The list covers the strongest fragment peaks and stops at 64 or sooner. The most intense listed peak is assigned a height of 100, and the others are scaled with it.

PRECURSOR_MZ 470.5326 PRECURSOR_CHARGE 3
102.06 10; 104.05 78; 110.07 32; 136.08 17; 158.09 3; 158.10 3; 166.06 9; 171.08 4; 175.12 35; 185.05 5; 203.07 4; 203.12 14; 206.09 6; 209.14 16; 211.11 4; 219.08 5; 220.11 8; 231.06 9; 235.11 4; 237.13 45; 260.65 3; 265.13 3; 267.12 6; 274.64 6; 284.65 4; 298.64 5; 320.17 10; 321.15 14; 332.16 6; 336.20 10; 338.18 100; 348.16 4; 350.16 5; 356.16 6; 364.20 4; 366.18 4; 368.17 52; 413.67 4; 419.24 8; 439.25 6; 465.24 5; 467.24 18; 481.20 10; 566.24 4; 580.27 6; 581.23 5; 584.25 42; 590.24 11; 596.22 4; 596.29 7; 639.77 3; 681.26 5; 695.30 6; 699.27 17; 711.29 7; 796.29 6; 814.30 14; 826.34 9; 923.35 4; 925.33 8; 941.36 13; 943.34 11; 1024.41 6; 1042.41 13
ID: MVHVEDDDMYR
Reliability: confident
Other possibilities: none
Precursor error: +0.6 ppm
Explained intensity: 87%
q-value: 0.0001
Precursor neutral mass: 1408.576 Da
Peaks accounted for: 102.06 is imm. E; 104.05 is imm. M; 110.07 is imm. H; 136.08 is imm. Y; 158.09 is y1-NH3; 175.12 is y1; 203.07 is internal DD-CO; 203.12 is a2; 209.14 is internal VH-CO; 231.06 is internal DD; 235.11 is y3^2+; 237.13 is internal VH; 298.64 is b5^2+; 320.17 is y2-H2O; 321.15 is y2-NH3; 336.20 is internal VHV; 338.18 is y2; 348.16 is internal HVE-H2O; 350.16 is b3-H2O; 356.16 is b6^2+; 366.18 is internal HVE; 368.17 is b3; 413.67 is b7^2+; 439.25 is a4; 465.24 is internal VHVE; 467.24 is b4; 481.20 is internal HVED; 566.24 is y4-H2O; 581.23 is y9-H2O^2+; 584.25 is y4; 590.24 is y9^2+; 596.29 is b5; 639.77 is y10^2+; 681.26 is y5-H2O; 699.27 is y5; 796.29 is y6-H2O; 814.30 is y6; 826.34 is b7; 923.35 is b8-H2O; 925.33 is y7-H2O; 941.36 is b8; 943.34 is y7; 1024.41 is y8-H2O; 1042.41 is y8

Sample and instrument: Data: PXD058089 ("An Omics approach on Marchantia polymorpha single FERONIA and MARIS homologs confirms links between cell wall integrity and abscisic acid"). The sample was taken from Marchantia polymorpha. The sample: run type: fraction series; material: thallus with rhizoids; pooled conditions: Tak-1, Tak-2, Mpfer-1, Mpmri-1; extract: strong cation exchange fractionation; fraction: SCX fraction 7. Digestion of the proteins employed trypsin. MS2 spectra: HCD, acquired on Q Exactive Plus.